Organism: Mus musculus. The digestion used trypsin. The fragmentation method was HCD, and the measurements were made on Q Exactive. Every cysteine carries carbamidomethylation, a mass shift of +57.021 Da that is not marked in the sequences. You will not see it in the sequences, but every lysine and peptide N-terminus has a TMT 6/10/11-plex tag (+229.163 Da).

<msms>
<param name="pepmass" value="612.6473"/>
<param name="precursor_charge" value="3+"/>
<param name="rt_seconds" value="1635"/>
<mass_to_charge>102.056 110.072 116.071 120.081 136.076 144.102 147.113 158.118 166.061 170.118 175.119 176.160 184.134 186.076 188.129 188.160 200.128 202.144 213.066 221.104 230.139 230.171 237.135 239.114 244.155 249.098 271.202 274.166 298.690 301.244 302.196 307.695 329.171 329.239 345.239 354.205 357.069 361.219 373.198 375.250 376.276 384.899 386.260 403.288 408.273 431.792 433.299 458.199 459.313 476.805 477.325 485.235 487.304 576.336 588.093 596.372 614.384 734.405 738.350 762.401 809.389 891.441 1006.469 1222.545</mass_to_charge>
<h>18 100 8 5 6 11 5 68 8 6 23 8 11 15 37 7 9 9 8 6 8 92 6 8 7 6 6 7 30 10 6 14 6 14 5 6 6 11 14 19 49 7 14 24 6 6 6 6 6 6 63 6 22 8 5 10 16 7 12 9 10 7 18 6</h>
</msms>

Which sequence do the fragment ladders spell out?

From precursor m/z 612.6473 and charge 3+, the neutral mass comes to 1834.920 Da.

The y series goes from the C-terminus, and its starting value is water plus a proton (19.018):
y1 376.276: +357.258 = K(+229.16)
y2 477.325: +101.049 = T
y3 614.384: +137.059 = H
Gap between the last y ion and the whole peptide (MH+): 1221.54 = a gap (residues unknown)

Series: b; read from: N-terminus; start: a proton (1.007):
b1 329.239: +328.232 = V with the terminal +229.16
b2 386.260: +57.021 = G
b3 576.336: +190.076 = W(+3.99)
b 762.401: +186.065 = possibly W, or A + D, or E + G (order not shown)
b 891.441: +129.040 = E
b 1006.469: +115.028 = D
b 1222.545: +216.076 = possibly D + T, or E + S (order not shown)
From the last b ion to the whole peptide (MH+, less water): 595.37 = a gap (residues unknown)

Partial sequence: VGW[Trp->Kynurenin]<gap 186.065>ED<gap 216.076>HTK.

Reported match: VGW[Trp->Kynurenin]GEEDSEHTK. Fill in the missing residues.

186.065 Da is GE, whose residues add up to 186.064.
216.076 Da is SE, whose residues add up to 216.075.
The peptide's calculated mass is 1834.910 Da.

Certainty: probable
Assignments:
  110.072 imm H
  230.171 tag ion
  477.325 y2
  376.276 y1
  298.690 y3-H2O++
  1006.469 b7
  102.056 imm E
  614.384 y3
  386.260 b2
  307.695 y3++
  329.239 b1
  301.244 a1
  596.372 y3-H2O
  762.401 b5
  576.336 b3
  734.405 a5
  891.441 b6
  459.313 y2-H2O
  1222.545 b9